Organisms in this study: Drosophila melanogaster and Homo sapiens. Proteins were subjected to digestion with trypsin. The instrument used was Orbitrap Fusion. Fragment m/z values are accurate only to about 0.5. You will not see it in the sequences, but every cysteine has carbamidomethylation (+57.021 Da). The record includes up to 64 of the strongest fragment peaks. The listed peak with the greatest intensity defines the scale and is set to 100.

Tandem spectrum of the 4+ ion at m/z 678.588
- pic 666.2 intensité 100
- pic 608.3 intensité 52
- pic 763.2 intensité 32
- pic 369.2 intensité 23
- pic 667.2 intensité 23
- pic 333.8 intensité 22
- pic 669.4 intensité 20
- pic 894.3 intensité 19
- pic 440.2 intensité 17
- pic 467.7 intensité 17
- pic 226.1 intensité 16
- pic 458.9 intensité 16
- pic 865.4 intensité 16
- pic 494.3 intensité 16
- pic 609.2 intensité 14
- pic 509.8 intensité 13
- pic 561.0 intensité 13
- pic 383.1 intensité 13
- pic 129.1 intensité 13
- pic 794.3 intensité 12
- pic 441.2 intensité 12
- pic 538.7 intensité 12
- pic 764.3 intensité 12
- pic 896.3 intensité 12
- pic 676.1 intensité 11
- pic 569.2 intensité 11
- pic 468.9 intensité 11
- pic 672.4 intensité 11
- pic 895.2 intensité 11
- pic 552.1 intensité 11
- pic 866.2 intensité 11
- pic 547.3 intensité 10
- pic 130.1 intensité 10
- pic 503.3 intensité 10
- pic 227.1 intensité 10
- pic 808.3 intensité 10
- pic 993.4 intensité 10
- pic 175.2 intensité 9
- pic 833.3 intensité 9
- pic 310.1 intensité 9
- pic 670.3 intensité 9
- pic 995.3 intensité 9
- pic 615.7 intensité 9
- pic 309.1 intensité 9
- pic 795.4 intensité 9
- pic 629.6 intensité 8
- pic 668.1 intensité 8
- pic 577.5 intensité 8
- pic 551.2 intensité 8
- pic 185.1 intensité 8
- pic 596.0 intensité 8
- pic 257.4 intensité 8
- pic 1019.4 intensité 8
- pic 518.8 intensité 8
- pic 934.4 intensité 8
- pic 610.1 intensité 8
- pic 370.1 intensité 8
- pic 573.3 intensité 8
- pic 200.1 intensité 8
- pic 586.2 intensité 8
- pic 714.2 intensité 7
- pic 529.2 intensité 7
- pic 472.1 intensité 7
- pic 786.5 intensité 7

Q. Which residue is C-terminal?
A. Arginine, symbol R.

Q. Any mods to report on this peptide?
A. No modification to report.

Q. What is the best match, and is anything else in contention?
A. RPEPQPQTAAGGQGSQQQAQPEAPPR
Match probability: 0.99

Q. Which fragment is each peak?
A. a1 = 129.1 | y1 = 175.2 | y3++ = 185.1 | a2 = 226.1 | y6++ = 333.8 | y3 = 369.2 | y3 M+1 = 370.1 | b3 = 383.1 | y4 = 440.2 | b8++ = 467.7 | b9++ = 503.3 | y5 = 569.2 | b5 = 608.3 | b5 M+1 = 609.2 | y6 = 666.2 | y6 M+1 = 667.2 | y7 = 794.3 | b7 = 833.3 | y8 = 865.4 | y8 M+1 = 866.2 | b8 = 934.4 | y9 = 993.4

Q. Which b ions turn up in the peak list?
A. b3, b5, b7, b8 and b9.

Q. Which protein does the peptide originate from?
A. non-specific serine/threonine protein kinase (msn, Q9W002, Drosophila melanogaster), residues 507 to 532.

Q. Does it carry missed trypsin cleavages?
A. Missed cleavages: none.

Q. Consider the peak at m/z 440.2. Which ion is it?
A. Ion y4 is the peak at m/z 440.2: the last 4 residues (APPR), charge 1+.